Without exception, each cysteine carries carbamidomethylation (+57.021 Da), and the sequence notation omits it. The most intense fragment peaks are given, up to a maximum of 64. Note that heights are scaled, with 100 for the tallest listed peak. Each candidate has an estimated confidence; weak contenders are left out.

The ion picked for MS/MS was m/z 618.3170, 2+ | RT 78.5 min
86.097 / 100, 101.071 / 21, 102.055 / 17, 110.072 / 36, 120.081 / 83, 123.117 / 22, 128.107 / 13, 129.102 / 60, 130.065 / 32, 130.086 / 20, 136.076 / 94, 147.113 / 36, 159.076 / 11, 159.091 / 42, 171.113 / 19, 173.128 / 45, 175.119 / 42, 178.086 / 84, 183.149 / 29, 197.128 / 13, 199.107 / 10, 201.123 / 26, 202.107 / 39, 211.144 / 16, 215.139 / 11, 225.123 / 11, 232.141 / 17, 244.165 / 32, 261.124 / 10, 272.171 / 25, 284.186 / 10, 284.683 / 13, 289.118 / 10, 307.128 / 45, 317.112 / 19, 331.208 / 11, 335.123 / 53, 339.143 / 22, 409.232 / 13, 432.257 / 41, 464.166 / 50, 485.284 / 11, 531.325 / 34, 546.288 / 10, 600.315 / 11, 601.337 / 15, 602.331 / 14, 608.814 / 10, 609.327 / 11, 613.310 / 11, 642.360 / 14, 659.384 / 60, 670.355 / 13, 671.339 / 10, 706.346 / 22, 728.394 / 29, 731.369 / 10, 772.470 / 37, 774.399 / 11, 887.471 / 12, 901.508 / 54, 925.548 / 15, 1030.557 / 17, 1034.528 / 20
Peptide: [+42.0106]-YEELQVTVGR, probability 0.85
Modified residues: acetylation on the N-terminus | Formula: C54H86N14O19 | Theoretical neutral mass: 1234.6194 Da | Mass error: +0.1 ppm | Intensity explained: 50% | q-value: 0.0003 | Source protein: Keratin, type II cytoskeletal 2 epidermal (KRT2, P35908) | Precursor neutral mass: 1234.619 Da | Order not shown by the fragments: none
Labelled peaks:
- Imm-L/I, 86.097
- Imm-Y, 136.076
- a1, 178.086
- y6, 659.384
- y8, 901.508
- b2, 335.123
- b3, 464.166
- a2, 307.128
- internal-VT-CO, 173.128
- y1, 175.119
- y4, 432.257
- y7, 772.470
- y5, 531.325
- internal-VT, 201.123
- Imm-Q, 101.071
- b2-H2O, 317.112
- Imm-E, 102.055
- y9, 1030.557
- y2, 232.141
- y6-NH3, 642.360
- y3, 331.208

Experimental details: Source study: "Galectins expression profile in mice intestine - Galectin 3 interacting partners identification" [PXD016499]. In terms of species, the sample is from Mus musculus. Sample conditions: strain: C57BL/6; material: jejunum enterocytes. Protease for the digest: trypsin. Fragmentation method: HCD.